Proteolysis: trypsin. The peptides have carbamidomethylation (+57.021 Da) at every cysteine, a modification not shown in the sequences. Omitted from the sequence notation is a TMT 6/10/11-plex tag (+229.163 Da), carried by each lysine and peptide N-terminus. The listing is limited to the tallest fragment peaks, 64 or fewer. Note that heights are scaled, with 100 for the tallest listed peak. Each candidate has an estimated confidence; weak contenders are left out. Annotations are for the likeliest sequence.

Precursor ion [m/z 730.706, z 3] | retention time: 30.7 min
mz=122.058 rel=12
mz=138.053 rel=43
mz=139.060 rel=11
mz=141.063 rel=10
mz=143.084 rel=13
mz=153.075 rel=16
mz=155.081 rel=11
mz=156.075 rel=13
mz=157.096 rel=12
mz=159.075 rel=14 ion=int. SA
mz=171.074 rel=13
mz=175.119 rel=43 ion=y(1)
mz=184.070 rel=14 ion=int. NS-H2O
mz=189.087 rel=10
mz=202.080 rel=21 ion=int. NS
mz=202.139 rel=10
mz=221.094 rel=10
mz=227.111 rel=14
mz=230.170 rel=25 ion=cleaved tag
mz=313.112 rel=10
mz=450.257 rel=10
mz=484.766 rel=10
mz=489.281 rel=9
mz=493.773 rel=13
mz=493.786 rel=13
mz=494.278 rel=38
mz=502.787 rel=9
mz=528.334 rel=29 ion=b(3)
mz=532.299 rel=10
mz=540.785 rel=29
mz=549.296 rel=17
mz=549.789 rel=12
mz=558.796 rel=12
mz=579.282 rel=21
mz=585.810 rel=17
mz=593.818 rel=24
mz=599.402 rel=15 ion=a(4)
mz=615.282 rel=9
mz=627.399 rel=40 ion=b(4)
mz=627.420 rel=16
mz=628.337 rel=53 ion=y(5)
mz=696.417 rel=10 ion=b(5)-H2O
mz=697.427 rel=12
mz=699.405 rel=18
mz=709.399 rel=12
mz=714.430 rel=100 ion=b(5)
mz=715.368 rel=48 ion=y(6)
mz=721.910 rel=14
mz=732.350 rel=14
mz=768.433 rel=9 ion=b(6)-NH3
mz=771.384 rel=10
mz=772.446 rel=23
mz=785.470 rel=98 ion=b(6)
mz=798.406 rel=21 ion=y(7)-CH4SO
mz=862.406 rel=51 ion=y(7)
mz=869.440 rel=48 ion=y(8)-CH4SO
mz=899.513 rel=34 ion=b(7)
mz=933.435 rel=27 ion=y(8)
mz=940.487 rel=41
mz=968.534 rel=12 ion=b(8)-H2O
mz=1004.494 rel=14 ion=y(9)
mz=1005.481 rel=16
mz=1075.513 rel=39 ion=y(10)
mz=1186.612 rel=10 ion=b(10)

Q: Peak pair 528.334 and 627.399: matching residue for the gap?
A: The match is valine (V): gap 99.065, residue mass 99.068.

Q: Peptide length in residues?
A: The peptide is 19 residues long.

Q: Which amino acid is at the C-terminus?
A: Arginine (R).

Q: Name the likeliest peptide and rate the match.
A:
#1 LANVSANSEAAAM[+15.9949]SPDQLR | 99%

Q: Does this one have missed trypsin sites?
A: Missed sites: 0.

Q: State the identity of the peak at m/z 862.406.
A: The ion y(7) accounts for m/z 862.406: the last 7 residues (MSPDQLR), charge 1+.

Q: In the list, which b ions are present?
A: b3, b4, b5, b6, b7 and b10.

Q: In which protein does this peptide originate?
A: SEC7 domain-containing protein (HaLaN_02630, A0A699YIQ6, Haematococcus lacustris), residues 212 to 230.